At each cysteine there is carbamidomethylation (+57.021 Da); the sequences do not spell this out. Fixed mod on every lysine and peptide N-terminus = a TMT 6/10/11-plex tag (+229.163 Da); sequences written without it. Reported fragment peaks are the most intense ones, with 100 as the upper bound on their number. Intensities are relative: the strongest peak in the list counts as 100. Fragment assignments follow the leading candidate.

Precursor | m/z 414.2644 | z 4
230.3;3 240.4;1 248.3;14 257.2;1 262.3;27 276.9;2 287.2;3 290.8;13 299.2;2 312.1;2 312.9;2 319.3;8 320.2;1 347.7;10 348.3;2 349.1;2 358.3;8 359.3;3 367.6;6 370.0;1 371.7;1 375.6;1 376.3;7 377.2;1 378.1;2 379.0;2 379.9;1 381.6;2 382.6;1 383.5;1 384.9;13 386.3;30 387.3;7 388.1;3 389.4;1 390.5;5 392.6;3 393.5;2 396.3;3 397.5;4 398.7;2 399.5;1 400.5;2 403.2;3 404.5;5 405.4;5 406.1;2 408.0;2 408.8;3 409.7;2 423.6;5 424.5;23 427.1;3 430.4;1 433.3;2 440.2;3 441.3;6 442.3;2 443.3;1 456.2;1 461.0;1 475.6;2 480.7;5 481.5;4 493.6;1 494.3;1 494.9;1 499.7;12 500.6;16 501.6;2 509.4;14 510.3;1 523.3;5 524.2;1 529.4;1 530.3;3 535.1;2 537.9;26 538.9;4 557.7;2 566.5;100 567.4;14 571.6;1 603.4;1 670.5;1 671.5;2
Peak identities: b3++ = 262.3; b1+ = 287.2; b4++ = 290.8; b5++ = 319.3; b6++ = 347.7; y1+ = 376.3; y1+ isotope = 377.2; b2+ = 386.3; b2+ isotope = 387.3; y3++ = 424.5; y5++ = 509.4; b3+ = 523.3; b3+ isotope = 524.2; y6++ = 537.9; y7++ = 566.5
Candidate: GVHGGGLNKK (99%)
Molecular formula: C65[13C]12H131N18[15N]3O18 | Calculated monoisotopic mass: 1653.0295 Da | Mass error: -0.6 ppm | Bond coverage: 8 of 9 | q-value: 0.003 | From protein: Profilin-2 (PFN2, P35080) | Position in protein: 118-127 | Taxon: Homo sapiens

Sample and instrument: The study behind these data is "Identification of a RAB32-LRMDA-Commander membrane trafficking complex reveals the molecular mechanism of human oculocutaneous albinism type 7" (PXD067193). Derived from Homo sapiens. Recorded for this sample: material: GFP-trap pulldown from cultured cells; treatment: GFP-trap pull-down; method: TMT 10plex, high-pH fractionated, SPS-MS3, Proteome Discoverer result file. The protease used was trypsin. Tandem mass spectra were obtained by CID. Expect fragment mass errors of up to 0.5 m/z.